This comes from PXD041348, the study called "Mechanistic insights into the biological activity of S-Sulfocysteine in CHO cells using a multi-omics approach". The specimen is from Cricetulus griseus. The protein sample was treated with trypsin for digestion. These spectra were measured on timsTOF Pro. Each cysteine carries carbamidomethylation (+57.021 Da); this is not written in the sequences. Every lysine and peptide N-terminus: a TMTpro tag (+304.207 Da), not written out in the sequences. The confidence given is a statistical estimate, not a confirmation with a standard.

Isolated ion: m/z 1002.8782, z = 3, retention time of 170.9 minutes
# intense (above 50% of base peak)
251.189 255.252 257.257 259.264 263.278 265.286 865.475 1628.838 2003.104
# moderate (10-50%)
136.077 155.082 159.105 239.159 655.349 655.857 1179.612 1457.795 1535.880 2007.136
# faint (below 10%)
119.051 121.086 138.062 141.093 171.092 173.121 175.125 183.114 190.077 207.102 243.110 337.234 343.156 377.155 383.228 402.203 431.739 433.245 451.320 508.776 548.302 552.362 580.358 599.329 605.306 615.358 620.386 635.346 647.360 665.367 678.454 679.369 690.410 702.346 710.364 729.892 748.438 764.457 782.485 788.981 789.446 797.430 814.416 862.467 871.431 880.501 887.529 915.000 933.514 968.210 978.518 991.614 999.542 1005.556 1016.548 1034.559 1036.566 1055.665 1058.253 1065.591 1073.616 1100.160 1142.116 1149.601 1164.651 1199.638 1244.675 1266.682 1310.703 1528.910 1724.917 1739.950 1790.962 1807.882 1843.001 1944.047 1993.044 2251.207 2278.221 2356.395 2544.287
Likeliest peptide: QMALNATYIFNGLTVSIPGMEK
Match probability: 98%
Monoisotopic mass: 3005.6215 Da; Error: -2.9 ppm; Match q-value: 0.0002; Precursor neutral mass: 3005.613 Da; Stretches of unproven order: Q1-A3, Y8-I9, N11-G12, L13-T14, S16-I17, P18-M20
Assigned peaks: 865.475 (y5); 1628.838 (b12); 136.077 (imm. Y); 1179.612 (b8-H2O); 1457.795 (b10); 635.346 (b3); 2278.221 (b19-H2O); 1310.703 (b9); 1843.001 (b14); 1065.591 (y7); 1724.917 (b13-NH3); 933.514 (b6); 1034.559 (b7); 433.245 (y5 2+); 451.320 (y1); 1164.651 (y8); 978.518 (y15-NH3 2+); 580.358 (y2); 862.467 (b5); 748.438 (b4); 1016.548 (b7-H2O)